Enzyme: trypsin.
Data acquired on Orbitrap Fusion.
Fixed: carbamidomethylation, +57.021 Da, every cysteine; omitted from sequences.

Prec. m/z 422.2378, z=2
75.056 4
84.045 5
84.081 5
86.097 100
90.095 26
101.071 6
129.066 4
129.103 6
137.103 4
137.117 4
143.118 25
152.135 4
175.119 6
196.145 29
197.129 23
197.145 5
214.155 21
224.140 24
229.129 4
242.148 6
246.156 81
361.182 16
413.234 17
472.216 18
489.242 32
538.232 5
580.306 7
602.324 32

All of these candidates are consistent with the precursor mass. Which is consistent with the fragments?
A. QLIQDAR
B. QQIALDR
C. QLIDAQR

The answer is QLIQDAR, option A. Ion types: b and y; matched: 6 for A, 1 for B and 4 for C.

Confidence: confident
Labelled peaks:
m/z 84.05: imm(Q-NH3)
m/z 86.10: imm(L/I)
m/z 101.07: a1
m/z 175.12: y1
m/z 214.16: a2
m/z 224.14: b2-H2O
m/z 229.13: y2-NH3
m/z 242.15: b2
m/z 246.16: y2
m/z 361.18: y3
m/z 413.23: prec-H2O++
m/z 472.22: y4-NH3
m/z 489.24: y4
m/z 580.31: b5-H2O
m/z 602.32: y5